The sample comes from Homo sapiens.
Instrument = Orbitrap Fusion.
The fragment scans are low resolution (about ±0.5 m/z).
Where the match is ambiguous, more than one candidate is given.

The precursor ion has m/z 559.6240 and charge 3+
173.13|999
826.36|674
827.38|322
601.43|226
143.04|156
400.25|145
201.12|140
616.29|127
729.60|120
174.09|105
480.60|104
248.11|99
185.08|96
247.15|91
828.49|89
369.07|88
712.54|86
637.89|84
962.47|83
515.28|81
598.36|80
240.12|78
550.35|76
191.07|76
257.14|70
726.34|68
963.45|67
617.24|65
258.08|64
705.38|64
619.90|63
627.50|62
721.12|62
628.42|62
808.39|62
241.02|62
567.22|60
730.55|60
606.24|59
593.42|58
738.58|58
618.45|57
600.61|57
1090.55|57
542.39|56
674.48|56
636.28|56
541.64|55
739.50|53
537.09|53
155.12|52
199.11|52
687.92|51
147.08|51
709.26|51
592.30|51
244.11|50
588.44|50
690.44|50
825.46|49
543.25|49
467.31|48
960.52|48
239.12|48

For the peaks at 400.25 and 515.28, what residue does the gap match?
The match is aspartate (D): gap 115.03, residue mass 115.03.

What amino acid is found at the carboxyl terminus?
The residue is arginine (R).

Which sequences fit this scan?
SIEEQQK(+8.01)PLTDSQR(+10.01)
Estimated confidence: 99%

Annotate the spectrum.
173.13 a2
826.36 y7
827.38 y7+i
400.25 y3
201.12 b2
616.29 y5
185.08 y1
962.47 y8
515.28 y4
598.36 y5-H2O
617.24 y5+i
808.39 y7-H2O
1090.55 y9

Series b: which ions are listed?
b2.

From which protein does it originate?
Protein argonaute-2 (AGO2, Q9UKV8), residues 242 to 255.

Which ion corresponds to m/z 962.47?
m/z 962.47 corresponds to y8, i.e. the last 8 residues (KPLTDSQR), charge 1+.